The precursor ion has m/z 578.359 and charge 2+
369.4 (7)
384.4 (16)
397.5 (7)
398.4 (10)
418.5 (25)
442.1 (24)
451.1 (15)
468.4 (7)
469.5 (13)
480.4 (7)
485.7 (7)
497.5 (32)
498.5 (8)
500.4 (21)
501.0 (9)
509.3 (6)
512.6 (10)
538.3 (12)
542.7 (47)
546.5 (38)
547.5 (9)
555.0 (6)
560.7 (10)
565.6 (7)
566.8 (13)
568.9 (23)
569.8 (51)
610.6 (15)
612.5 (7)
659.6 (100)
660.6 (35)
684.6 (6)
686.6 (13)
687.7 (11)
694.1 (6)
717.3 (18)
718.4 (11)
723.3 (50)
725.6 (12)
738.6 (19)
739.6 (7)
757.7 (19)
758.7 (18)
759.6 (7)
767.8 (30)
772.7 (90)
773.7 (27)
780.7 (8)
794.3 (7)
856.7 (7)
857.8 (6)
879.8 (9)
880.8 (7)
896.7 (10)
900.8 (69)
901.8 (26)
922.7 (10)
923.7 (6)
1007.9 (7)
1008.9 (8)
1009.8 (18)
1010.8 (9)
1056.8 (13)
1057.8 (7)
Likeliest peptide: VGVQIIQSALK [confident]
Modifications: none | Chemical formula: C52H94N14O15 | Calculated mass: 1154.7023 Da | Explained intensity: 57% | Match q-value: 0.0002 | Neutral mass: 1154.703 Da | Stretches of unproven order: G2-V3, S8-A9
Identified fragments:
659.6,y6
772.7,y7
900.8,y8
569.8,precursor-18^2
546.5,y5
660.6,y6+i
497.5,b5
773.7,y7+i
901.8,y8+i
418.5,y4
738.6,b7
1009.8,b10
384.4,b4
451.1,y8^2
610.6,b6
469.5,a5
1056.8,y10
896.7,b9
547.5,y5+i
879.8,b9-17
1010.8,b10+i
498.5,b5+i
1057.8,y10+i
739.6,b7+i
480.4,b5-17

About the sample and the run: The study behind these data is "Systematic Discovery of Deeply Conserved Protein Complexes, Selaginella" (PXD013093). The analysed material came from Selaginella moellendorffii. The sample: run type: fraction series; material: green tissue; extract: native protein extract, size exclusion chromatography; fraction: SEC fraction 23. Protease used: trypsin. Measurements were performed with Orbitrap Fusion Lumos as the instrument. Fragment m/z values are accurate only to about 0.5.